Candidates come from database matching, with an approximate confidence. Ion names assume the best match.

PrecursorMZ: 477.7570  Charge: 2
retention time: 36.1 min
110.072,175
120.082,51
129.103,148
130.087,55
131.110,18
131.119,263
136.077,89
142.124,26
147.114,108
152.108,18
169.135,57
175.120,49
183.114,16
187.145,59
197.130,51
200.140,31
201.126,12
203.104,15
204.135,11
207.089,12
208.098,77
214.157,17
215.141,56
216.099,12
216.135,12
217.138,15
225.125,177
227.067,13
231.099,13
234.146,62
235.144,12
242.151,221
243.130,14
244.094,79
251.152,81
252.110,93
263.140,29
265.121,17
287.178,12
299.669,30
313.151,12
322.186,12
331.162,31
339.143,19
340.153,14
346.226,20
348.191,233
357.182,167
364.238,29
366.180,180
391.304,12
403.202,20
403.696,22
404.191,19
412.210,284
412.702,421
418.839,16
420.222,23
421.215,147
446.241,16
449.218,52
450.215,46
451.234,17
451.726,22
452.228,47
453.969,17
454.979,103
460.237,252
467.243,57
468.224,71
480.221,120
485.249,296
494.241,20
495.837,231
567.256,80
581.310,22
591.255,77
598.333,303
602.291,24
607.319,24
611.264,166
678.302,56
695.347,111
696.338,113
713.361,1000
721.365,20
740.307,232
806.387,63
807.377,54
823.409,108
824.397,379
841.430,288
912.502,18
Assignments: y1 +K (147.114); y2 +S (234.146); y3 +N (348.191); y4 +H (485.249); y4++ (243.130); y5 +L (598.333); y5++ (299.669); y6 +D (713.361); y7 +Q (841.430); y7++ (421.215); b2 +IQ (242.151); b3 +D (357.182); b5 +LH (607.319); b6 +N (721.365); y1-H2O (129.103); y1-NH3 (130.087); y2-H2O (216.135); y3-NH3 (331.162); y4-H2O (467.243); y4-NH3 (468.224); y5-NH3 (581.310); y6-H2O (695.347); y6-NH3 (696.338); y7-H2O (823.409); y7-NH3 (824.397); y7-H2O++ (412.210); y7-NH3++ (412.702); b2-NH3 (225.125); b3-NH3 (340.153); a2 (214.157); internal QD-CO (216.099); internal QD (244.094); internal LH (251.152); internal HN (252.110); internal HNS (339.143); internal DLH (366.180); internal LHNS (452.228); internal DLHN (480.221); internal QDLH (494.241); immonium H (110.072)
Rank 1: IQDLHNSK
Confidence: 99%
Molecular formula: C40H67N13O14; Matched intensity: 68%; Bonds covered: 7 of 7; Protein's organism: Homo sapiens; Neutral mass: 953.499 Da; Residues whose order the peaks leave open: none

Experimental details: The sample under study is from Homo sapiens. The data were collected using HCD fragmentation.